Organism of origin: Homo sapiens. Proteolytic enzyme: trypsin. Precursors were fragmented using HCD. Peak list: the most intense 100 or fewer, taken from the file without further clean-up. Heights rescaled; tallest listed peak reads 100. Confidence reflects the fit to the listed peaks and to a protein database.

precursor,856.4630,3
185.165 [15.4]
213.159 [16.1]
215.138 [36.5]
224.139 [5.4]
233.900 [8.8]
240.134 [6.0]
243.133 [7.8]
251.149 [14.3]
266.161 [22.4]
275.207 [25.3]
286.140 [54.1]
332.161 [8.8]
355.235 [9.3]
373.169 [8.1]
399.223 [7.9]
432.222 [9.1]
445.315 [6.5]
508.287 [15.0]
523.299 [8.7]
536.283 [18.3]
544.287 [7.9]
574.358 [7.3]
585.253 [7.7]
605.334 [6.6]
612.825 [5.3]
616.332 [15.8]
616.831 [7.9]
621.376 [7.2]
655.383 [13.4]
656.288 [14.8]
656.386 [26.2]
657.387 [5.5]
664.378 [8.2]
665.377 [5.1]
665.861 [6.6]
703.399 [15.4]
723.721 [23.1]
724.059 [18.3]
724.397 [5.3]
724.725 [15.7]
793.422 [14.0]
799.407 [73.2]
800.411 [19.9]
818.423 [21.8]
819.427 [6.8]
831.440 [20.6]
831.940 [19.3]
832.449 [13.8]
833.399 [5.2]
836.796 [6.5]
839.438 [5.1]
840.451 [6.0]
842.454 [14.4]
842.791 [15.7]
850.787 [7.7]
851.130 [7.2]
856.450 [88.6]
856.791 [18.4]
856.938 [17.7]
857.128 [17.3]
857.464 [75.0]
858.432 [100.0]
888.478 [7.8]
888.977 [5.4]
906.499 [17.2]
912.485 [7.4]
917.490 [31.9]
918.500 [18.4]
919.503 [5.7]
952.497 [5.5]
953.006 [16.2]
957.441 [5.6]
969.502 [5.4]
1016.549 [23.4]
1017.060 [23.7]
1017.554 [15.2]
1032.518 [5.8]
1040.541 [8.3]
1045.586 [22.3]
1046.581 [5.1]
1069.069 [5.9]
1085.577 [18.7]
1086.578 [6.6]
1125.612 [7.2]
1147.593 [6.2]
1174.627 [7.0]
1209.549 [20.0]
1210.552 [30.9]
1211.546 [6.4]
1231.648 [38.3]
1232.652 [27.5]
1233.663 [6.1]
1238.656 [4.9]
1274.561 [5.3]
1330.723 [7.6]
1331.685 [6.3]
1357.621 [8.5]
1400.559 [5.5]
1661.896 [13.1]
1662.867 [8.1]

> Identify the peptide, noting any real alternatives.
[Carbamyl]-ELLHKELPSFVGEKVDEEGLKK (secure)

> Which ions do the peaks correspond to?
y2 275.207, b2 286.140, internal PSF 332.161, b3 399.223, y4 445.315, a4 508.287, y9^2 523.299, b4 536.283, y5 574.358, y11^2 616.332, y11^2 iso1 616.831, b5 664.378, b5 iso1 665.377, y12^2 665.861, y6 703.399, y19^3 723.721, y19^3 iso1 724.059, y19^3 iso2 724.397, b6 793.422, y7 818.423, y7 iso1 819.427, y15^2 831.440, y15^2 iso1 831.940, y15^2 iso2 832.449, precursor-NH3^3 850.787, b7-H2O 888.478, b7 906.499, y8 917.490, y8 iso1 918.500, y8 iso2 919.503, y17^2 952.497, y18^2 1016.549, y18^2 iso1 1017.060, y18^2 iso2 1017.554, y9 1045.586, y9 iso1 1046.581, y10 1174.627, y11 1231.648, y11 iso1 1232.652, y11 iso2 1233.663, y12 1330.723, y15 1661.896